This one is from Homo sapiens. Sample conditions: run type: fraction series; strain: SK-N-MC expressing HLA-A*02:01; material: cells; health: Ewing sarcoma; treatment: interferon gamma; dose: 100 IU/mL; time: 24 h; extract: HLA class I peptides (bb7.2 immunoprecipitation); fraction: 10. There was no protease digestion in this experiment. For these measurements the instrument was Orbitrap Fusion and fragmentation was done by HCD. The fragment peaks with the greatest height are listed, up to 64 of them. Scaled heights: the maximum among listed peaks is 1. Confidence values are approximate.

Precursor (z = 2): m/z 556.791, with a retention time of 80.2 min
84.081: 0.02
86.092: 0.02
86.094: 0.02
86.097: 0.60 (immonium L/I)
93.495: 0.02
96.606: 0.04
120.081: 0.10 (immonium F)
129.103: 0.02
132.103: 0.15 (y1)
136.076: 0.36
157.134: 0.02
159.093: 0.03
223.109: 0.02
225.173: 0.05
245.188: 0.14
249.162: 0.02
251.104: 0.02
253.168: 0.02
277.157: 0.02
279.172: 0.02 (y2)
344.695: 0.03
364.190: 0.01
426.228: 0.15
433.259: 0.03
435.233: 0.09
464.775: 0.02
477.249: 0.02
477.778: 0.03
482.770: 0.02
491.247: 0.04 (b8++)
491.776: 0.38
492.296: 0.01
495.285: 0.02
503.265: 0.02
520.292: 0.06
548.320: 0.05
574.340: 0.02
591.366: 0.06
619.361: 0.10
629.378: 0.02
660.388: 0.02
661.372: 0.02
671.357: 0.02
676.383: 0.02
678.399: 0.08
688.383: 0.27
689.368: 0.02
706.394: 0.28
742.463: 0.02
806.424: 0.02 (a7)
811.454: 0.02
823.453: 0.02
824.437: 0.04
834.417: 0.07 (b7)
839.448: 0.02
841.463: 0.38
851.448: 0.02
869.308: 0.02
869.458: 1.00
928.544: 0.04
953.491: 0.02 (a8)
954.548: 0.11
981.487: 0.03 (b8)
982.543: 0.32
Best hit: SLREFSNFL
Probability correct: 55%
Likely also present: RLYSVSYLL, charge 2, m/z 557.32; its peaks: 245.188 y2; 433.259 b3; 495.285 y4; 520.292 b4; 619.361 b5; 706.394 b6; 869.458 b7; 982.543 b8